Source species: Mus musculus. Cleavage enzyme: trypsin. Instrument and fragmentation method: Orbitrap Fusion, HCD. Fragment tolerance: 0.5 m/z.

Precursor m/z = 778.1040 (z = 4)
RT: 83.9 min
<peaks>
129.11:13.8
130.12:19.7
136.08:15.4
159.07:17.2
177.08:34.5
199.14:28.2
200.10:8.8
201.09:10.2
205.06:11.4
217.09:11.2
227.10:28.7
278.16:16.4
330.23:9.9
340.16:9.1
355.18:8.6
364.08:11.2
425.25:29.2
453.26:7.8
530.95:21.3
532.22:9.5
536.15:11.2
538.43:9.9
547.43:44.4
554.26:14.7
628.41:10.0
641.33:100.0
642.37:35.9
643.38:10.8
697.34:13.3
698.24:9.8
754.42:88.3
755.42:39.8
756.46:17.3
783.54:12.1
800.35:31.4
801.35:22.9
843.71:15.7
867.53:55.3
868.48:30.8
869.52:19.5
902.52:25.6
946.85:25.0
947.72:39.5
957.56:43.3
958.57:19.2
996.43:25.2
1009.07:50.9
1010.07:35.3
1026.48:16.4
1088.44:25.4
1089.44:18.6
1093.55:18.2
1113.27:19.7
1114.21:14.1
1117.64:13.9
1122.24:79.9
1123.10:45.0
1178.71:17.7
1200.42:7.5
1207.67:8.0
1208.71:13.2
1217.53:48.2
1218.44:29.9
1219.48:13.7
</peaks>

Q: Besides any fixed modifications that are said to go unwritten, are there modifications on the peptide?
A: No modification to report.

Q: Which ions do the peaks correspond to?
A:
| m/z | ion |
|---|---|
| 278.16 | y(2) +MK |
| 425.25 | y(3) +F |
| 554.26 | y(4) +E |
| 641.33 | y(5) +S |
| 754.42 | y(6) +I |
| 867.53 | y(7) +L |
| 996.43 | y(8) +E |
| 1093.55 | y(9) +P |
| 547.43 | y(9)^2 |
| 946.85 | y(16)^2 |
| 205.06 | b(2) +GF |
| 902.52 | b(8) |
| 1088.44 | b(9) +W |
| 1217.53 | b(10) +E |
| 843.71 | b(14)^2 |
| 957.56 | b(16)^2 +LD |
| 1009.07 | b(17)^2 +C |
| 1122.24 | b(19)^2 +PE |
| 1178.71 | b(20)^2 +L |
| 129.11 | y(1)-18 |
| 130.12 | y(1)-17 |
| 532.22 | b(5)-18 |
| 1200.42 | b(10)-17 |
| 177.08 | a(2) |
| 159.07 | imm(W) |
| 642.37 | y(5)+i |
| 755.42 | y(6)+i |
| 868.48 | y(7)+i |
| 1089.44 | b(9)+i |
| 1218.44 | b(10)+i |

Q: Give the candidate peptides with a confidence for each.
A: GFSEEHNTWEPEKNLDCPELISEFMK (99%)

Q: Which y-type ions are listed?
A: y2, y3, y4, y5, y6, y7, y8, y9 and y16.

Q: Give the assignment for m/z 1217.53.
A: m/z: 1217.53 | Ion: b(10) | Description: the first 10 residues (GFSEEHNTWE), charge 1+